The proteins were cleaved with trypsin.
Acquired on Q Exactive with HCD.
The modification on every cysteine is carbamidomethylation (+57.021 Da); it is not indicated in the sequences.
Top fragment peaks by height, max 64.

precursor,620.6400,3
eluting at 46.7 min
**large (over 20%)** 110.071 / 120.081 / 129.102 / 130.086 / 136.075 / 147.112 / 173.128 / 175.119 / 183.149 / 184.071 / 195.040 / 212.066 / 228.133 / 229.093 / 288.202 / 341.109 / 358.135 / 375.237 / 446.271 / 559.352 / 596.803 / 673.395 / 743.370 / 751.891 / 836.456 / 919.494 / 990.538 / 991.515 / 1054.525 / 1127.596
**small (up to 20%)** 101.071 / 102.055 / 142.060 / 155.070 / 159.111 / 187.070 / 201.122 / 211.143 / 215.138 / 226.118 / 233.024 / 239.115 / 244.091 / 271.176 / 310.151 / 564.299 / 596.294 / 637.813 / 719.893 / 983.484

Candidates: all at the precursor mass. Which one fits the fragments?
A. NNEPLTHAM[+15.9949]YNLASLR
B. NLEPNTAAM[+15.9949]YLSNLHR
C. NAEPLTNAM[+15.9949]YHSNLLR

Final answer: A, NNEPLTHAM[+15.9949]YNLASLR. The b and y ion matches total 13 for A, 3 for B and 2 for C.

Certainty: 99%
Peak assignments: [(229.093, "b2"), (990.538, "y9-CH4SO"), (110.071, "immonium H"), (212.066, "b2-NH3"), (919.494, "y8-CH4SO"), (173.128, "int(SL-CO)"), (175.119, "y1"), (446.271, "y4"), (136.075, "immonium Y"), (1054.525, "y9"), (751.891, "y13++"), (836.456, "y7"), (183.149, "int(PL-CO)"), (673.395, "y6"), (341.109, "b3-NH3"), (375.237, "y3"), (288.202, "y2"), (559.352, "y5"), (1127.596, "y10-CH4SO"), (743.370, "y13-NH3++"), (358.135, "b3"), (228.133, "int(NL)"), (983.484, "y8"), (211.143, "int(PL)"), (564.299, "y10-CH4SO++"), (201.122, "int(SL)"), (239.115, "int(TH)"), (310.151, "int(THA)"), (719.893, "y13-CH4SO++"), (102.055, "immonium E"), (596.294, "y10++"), (244.091, "int(NE)"), (215.138, "int(LT)"), (637.813, "y11-H2O++"), (271.176, "y2-NH3")]